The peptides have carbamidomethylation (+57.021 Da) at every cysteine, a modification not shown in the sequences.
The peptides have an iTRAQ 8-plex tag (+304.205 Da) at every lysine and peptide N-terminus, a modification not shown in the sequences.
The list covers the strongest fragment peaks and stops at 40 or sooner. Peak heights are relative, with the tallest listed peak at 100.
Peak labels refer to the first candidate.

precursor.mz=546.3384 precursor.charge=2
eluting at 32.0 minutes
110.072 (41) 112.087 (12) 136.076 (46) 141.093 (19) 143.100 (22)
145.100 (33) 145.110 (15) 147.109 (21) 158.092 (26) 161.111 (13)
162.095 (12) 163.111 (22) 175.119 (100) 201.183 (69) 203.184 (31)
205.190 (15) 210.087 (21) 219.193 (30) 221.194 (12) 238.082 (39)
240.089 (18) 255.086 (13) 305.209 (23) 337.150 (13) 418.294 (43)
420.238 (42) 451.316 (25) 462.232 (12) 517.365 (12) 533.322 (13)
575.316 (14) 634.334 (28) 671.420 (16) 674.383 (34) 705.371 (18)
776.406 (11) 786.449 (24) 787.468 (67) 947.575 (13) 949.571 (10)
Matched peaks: y1 175.119 | y4 462.232 | y5 575.316 | y6 674.383 | b1 418.294 | b2 517.365 | y1-NH3 158.092 | imm. R-NH3 112.087
Likeliest peptide: IVLTADR (confidence 0.80); else LVEAISR (confidence 0.15)
The evidence is split between these peptides.
Observed mass: 1090.662 Da

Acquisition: The sample comes from Homo sapiens. The digestion used trypsin. Instrument of acquisition: Q Exactive.